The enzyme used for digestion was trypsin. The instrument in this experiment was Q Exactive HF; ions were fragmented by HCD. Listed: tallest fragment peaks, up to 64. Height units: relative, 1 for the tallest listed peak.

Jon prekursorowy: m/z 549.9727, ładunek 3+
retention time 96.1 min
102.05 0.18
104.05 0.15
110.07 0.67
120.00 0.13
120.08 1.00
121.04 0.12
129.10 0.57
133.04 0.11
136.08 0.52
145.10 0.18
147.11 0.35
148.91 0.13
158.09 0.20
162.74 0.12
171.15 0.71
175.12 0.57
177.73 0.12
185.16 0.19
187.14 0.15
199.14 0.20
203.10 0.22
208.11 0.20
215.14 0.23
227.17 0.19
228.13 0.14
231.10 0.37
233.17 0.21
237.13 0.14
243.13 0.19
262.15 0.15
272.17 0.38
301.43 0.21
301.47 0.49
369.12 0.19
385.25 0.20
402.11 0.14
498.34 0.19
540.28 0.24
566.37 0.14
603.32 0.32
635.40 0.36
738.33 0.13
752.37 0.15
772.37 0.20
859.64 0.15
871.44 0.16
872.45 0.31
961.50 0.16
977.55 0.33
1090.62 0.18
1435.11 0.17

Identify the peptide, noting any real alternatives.
VVTEELENVHILPR (confidence 99%)

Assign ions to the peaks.
171.15 = a2 | 110.07 = immonium H | 175.12 = y1 | 272.17 = y2 | 635.40 = y5 | 977.55 = y8 | 199.14 = b2 | 158.09 = y1-NH3 | 385.25 = y3 | 498.34 = y4 | 102.05 = immonium E